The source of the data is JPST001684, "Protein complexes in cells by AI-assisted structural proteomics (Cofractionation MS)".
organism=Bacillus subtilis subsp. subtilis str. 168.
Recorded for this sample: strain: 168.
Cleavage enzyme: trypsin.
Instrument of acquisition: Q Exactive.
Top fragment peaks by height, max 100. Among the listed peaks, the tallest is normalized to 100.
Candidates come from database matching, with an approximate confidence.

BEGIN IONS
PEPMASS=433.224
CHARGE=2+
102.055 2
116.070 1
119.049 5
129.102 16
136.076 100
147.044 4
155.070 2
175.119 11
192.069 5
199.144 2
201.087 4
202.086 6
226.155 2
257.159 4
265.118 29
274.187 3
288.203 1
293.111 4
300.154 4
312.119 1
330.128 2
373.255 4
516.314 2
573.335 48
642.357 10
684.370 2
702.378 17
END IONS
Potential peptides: {"YEGE(me)VVR": "strong, 90%"}
PTMs: methylation on E4
Calculated monoisotopic mass: 864.4341 Da
Explained intensity: 82%
Cleavages seen: 6 of 6
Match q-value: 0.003
Protein: Large ribosomal subunit protein uL6 (rplF, P46898)
Protein positions: 165-171
Neutral mass: 864.433 Da
Fragment matches: y1 +R at 175.119, y2 +V at 274.187, y3 +V at 373.255, y4 +E(me) at 516.314, y5 +G at 573.335, y6 +E at 702.378, b2 +YE at 293.111, y2-NH3 at 257.159, y6-H2O at 684.370, a2 at 265.118, int VV at 199.144, int GE(me) at 201.087, int GE(me)V at 300.154, int EGE(me)-H2O at 312.119, int EGE(me) at 330.128, E immonium at 102.055, Y immonium at 136.076